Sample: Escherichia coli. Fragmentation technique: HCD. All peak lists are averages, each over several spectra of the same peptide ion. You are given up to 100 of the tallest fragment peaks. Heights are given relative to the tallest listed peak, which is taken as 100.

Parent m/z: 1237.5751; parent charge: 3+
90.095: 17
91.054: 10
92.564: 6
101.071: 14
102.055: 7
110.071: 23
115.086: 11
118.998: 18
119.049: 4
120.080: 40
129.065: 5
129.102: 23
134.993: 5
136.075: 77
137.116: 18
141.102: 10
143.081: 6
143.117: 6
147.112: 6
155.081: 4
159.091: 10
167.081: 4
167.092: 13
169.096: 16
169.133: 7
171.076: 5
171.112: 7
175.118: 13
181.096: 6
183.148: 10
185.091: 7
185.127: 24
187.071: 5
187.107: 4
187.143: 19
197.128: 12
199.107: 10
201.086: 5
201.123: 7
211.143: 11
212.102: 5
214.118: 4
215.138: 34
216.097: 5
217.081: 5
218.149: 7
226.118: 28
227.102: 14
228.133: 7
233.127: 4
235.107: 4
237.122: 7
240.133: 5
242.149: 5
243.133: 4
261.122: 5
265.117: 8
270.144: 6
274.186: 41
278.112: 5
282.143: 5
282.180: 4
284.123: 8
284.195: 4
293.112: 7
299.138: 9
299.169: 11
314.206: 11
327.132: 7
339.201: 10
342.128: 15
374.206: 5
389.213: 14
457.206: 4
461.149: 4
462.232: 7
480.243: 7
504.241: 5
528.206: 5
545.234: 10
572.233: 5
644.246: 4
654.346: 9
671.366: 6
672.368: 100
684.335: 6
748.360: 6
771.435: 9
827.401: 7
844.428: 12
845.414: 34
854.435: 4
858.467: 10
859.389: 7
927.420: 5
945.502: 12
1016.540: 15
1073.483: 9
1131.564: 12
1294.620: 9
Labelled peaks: 175.118 (y1 +R), 274.186 (y2 +V), 389.213 (y3 +D), 504.241 (y4 +N[Deamidated]), 748.360 (y6 +PF), 845.414 (y7 +P), 827.401 (y7-H2O), 197.128 (a2), 342.128 (PDE internal), 374.206 (PYL internal), 457.206 (PPFN[Deamidated] internal), 572.233 (PPFN[Deamidated]D internal), 101.071 (Q immonium), 102.055 (E immonium), 110.071 (H immonium), 120.080 (F immonium), 136.075 (Y immonium)
ID: E[Glu->pyro-Glu]IPDEVHVDPYLC[Carbamidomethyl]TYYYEINNQKPPFN[Deamidated]DVR - tentative